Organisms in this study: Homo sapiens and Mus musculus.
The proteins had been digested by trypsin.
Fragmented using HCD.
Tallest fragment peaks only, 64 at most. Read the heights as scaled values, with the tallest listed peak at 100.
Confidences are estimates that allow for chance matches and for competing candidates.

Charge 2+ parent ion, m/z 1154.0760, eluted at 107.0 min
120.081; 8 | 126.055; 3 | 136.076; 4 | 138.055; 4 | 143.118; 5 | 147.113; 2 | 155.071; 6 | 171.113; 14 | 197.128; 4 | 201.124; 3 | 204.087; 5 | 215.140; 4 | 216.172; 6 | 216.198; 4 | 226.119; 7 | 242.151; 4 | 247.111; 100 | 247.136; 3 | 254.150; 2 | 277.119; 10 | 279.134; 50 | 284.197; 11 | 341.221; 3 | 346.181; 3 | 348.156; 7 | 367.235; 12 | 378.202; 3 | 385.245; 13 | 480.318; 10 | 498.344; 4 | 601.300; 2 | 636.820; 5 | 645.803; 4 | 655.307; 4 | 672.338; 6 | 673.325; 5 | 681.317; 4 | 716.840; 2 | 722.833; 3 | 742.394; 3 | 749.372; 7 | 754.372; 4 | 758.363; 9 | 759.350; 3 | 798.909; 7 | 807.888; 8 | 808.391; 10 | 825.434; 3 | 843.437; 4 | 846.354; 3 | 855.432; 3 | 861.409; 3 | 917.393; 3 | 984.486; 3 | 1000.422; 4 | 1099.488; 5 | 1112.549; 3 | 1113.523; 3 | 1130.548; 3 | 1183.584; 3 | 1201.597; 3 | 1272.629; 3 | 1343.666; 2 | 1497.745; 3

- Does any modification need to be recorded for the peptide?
  No reportable modification.

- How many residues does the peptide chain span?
  Residue count: 23.

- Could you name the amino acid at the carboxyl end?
  Methionine (M)

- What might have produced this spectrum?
  AVLTIDETGTEAAAATVFEAVPM, probability 99%

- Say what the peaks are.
  y2+ at 247.111 | b2+ at 171.113 | b4+ at 385.245 | b4-H2O+ at 367.235 | b3+ at 284.197 | internal-FE at 277.119 | b5-H2O+ at 480.318 | F immonium at 120.081 | internal-FEA at 348.156 | a2+ at 143.118 | internal-VP at 197.128 | internal-LT at 215.140 | b8-H2O+ at 825.434 | internal-TV at 201.124 | b12+ at 1201.597 | b13+ at 1272.629 | b11-H2O+ at 1112.549 | b7+ at 742.394 | y3+ at 346.181 | b11+ at 1130.548 | b16-H2O+ at 1497.745 | b12-H2O+ at 1183.584 | b14+ at 1343.666

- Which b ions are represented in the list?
  b2, b3, b4, b7, b11, b12, b13 and b14.

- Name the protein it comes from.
  Alpha-1-antitrypsin 1-2 (Serpina1b, P22599, Mus musculus), residues 355 to 377.